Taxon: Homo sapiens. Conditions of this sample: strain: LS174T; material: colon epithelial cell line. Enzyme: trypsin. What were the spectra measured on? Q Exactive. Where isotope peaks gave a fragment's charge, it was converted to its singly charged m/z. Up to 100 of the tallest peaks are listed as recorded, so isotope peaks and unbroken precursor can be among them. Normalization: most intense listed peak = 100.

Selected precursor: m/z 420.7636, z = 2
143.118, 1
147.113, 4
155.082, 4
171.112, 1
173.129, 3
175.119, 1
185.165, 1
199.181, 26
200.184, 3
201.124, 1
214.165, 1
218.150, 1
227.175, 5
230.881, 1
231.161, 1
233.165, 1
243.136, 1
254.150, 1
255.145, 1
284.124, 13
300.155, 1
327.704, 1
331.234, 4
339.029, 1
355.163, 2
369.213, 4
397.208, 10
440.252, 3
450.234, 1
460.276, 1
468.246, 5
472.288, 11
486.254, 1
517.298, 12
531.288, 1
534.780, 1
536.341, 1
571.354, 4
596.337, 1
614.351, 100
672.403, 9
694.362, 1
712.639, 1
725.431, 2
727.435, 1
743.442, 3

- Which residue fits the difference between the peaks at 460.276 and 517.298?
  The residue mass of glycine (G) is 57.021, which matches the gap of 57.022.

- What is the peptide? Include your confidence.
  LLPGELAK (0.99)

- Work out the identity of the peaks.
  y1: 147.113
internal PG: 155.082
a2: 199.181
a2 isotope: 200.184
y2-NH3: 201.124
y2: 218.150
b2: 227.175
internal EL: 243.136
internal PGE: 284.124
internal GEL: 300.155
y3: 331.234
internal LPGE: 397.208
y4: 460.276
internal PGELA: 468.246
y5: 517.298
y6-H2O: 596.337
y6: 614.351
y7: 727.435

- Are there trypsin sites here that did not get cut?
  None.